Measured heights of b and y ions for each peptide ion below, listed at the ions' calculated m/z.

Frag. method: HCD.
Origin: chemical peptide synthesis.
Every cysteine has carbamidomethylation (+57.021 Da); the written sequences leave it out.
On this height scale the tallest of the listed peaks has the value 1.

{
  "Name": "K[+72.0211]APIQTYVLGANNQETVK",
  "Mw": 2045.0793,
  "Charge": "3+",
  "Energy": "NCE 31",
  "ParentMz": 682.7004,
  "peak_list": [[147.113,0.85,"y1"],[246.181,0.19,"y2"],[272.160,0.35,"b2"],[347.229,0.18,"y3"],[356.205,0.42,"b6^2"],[369.213,0.49,"b3"],[416.712,0.07,"y7^2"],[437.737,0.02,"b7^2"],[452.230,0.04,"y8^2"],[476.271,0.11,"y4"],[482.297,0.12,"b4"],[537.283,0.07,"y10^2"],[543.813,0.01,"b9^2"],[572.324,0.02,"b10^2"],[604.330,0.30,"y5"],[607.843,0.04,"b11^2"],[610.356,0.35,"b5"],[668.349,0.19,"y12^2"],[711.404,0.51,"b6"],[718.373,0.16,"y6"],[839.444,0.09,"y15^2"],[850.436,0.08,"b15^2"],[874.467,0.66,"b7"],[887.970,0.04,"y16^2"],[903.453,0.25,"y8"],[923.489,0.01,"y17^2"],[950.494,0.05,"b17^2"],[960.474,1.00,"y9"],[973.535,0.22,"b8"],[1073.559,0.71,"y10"],[1086.619,0.01,"b9"],[1143.641,0.02,"b10"],[1172.627,0.07,"y11"],[1335.690,0.08,"y12"]]
}

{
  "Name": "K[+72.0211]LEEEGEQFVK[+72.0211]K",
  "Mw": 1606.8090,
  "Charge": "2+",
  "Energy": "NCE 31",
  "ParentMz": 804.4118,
  "peak_list": [[147.113,0.32,"y1"],[314.207,0.73,"b2"],[347.229,1.00,"y2"],[443.250,0.63,"b3"],[444.203,0.02,"b7^2"],[446.297,0.36,"y3"],[572.293,0.11,"b4"],[581.767,0.01,"b9^2"],[583.290,0.03,"y9^2"],[593.366,0.26,"y4"],[631.301,0.01,"b10^2"],[647.812,0.01,"y10^2"],[701.335,0.03,"b5"],[704.354,0.03,"y11^2"],[721.424,0.14,"y5"],[758.357,0.02,"b6"],[850.467,0.05,"y6"],[887.399,0.02,"b7"],[907.488,0.48,"y7"],[1015.458,0.06,"b8"],[1036.531,0.28,"y8"],[1165.573,0.48,"y9"],[1261.595,0.02,"b10"],[1294.616,0.66,"y10"],[1407.700,0.19,"y11"],[1461.711,0.01,"b11"]]
}

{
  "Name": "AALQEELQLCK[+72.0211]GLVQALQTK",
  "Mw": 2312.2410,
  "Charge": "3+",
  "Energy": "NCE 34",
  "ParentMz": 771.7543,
  "peak_list": [[143.081,0.12,"b2"],[147.113,0.39,"y1"],[248.160,0.32,"y2"],[256.166,0.22,"b3"],[376.219,0.29,"y3"],[384.224,0.15,"b4"],[394.237,0.06,"y7^2"],[489.303,0.31,"y4"],[513.267,0.10,"b5"],[560.340,0.54,"y5"],[642.309,0.27,"b6"],[688.399,0.61,"y6"],[755.393,0.26,"b7"],[787.467,0.79,"y7"],[883.452,0.32,"b8"],[900.551,0.23,"y8"],[912.980,0.17,"b16^2"],[957.573,1.00,"y9"],[996.536,0.29,"b9"],[1157.689,0.34,"y10"]]
}

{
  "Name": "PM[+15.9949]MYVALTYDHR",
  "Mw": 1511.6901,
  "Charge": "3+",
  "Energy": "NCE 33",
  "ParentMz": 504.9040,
  "peak_list": [[175.119,1.00,"y1"],[245.095,0.77,"b2"],[312.178,0.39,"y2"],[376.136,0.14,"b3"],[427.205,0.08,"y3"],[539.199,0.15,"b4"],[590.268,0.18,"y4"],[634.808,0.35,"y10^2"],[638.268,0.33,"b5"],[691.316,0.12,"y5"],[804.400,0.10,"y6"]]
}

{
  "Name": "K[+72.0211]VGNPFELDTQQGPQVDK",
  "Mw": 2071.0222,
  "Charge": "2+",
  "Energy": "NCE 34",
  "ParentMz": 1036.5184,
  "peak_list": [[147.113,0.31,"y1"],[262.140,0.29,"y2"],[300.192,0.89,"b2"],[357.213,0.33,"b3"],[361.208,0.26,"y3"],[471.256,0.63,"b4"],[586.320,0.41,"y5"],[643.341,0.95,"y6"],[771.400,0.19,"y7"],[792.389,0.13,"b14^2"],[801.394,0.15,"y14^2"],[1000.506,0.64,"y9"],[1115.533,0.69,"y10"],[1228.617,0.74,"y11"],[1357.659,0.43,"y12"],[1504.728,0.24,"y13"],[1601.781,1.00,"y14"],[1772.845,0.25,"y16"]]
}

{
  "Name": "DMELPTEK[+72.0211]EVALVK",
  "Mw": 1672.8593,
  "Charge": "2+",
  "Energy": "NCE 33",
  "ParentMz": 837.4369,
  "peak_list": [[147.113,0.17,"y1"],[246.181,0.09,"y2"],[247.075,0.95,"b2"],[359.265,0.07,"y3"],[376.117,0.97,"b3"],[430.302,0.16,"y4"],[529.371,0.10,"y5"],[593.340,0.39,"y10^2"],[649.882,0.06,"y11^2"],[658.308,0.06,"b11^2"],[658.413,0.11,"y6"],[858.529,0.14,"y7"],[987.572,0.05,"y8"],[1088.620,0.13,"y9"],[1185.672,1.00,"y10"],[1298.757,0.08,"y11"]]
}